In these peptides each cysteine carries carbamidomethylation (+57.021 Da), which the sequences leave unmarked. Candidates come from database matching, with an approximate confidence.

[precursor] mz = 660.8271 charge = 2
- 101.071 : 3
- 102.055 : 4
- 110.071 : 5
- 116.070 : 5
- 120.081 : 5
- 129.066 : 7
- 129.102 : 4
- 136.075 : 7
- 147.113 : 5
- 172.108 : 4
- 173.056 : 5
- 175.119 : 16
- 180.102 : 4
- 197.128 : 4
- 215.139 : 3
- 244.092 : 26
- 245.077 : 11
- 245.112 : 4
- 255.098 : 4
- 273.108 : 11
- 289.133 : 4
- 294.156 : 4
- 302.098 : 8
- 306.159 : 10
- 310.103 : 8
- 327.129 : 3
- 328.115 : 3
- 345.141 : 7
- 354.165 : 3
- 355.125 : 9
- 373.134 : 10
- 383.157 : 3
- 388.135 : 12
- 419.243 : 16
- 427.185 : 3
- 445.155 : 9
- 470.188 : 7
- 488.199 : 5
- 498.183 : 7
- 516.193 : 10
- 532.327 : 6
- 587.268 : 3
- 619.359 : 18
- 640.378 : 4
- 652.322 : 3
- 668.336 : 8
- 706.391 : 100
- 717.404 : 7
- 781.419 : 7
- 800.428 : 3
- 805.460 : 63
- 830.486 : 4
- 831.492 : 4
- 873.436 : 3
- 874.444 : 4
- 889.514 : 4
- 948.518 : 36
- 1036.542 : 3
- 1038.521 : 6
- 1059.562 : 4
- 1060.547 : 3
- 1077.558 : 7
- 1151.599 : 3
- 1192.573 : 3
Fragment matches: 175.119 [y1]; 306.159 [y2]; 419.243 [y3]; 532.327 [y4]; 619.359 [y5]; 706.391 [y6]; 805.460 [y7]; 948.518 [y8]; 1077.558 [y9]; 129.066 [b2]; 244.092 [b3]; 373.134 [b4]; 516.193 [b5]; 289.133 [y2-NH3]; 355.125 [b4-H2O]; 498.183 [b5-H2O]; 101.071 [a2]; 345.141 [a4]; 488.199 [a5]; 173.056 [int GD]; 245.077 [int DE]; 245.112 [int EE(me)-CO]; 255.098 [int EE(me)-H2O]; 273.108 [int EE(me)]; 302.098 [int GDE]; 388.135 [int DEE(me)]; 445.155 [int GDEE(me)]; 102.055 [E immonium]
Peptide matches:
#1 AGDEE(me)VSSILMR, 0.90
Modified residues: methylation on E5 | Elemental formula: C54H93N15O21S | Precursor error: +0.4 ppm | Bond coverage: 10 of 11 | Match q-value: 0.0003

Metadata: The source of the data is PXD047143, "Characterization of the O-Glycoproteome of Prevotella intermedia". Sample from Prevotella intermedia ATCC 25611 = DSM 20706. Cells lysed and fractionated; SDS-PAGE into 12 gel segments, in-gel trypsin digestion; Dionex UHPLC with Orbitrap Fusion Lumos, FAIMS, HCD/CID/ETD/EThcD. Conditions of this sample: strain: ATCC 25611. Enzymatic digestion was performed using trypsin. Instrument: Orbitrap Fusion Lumos.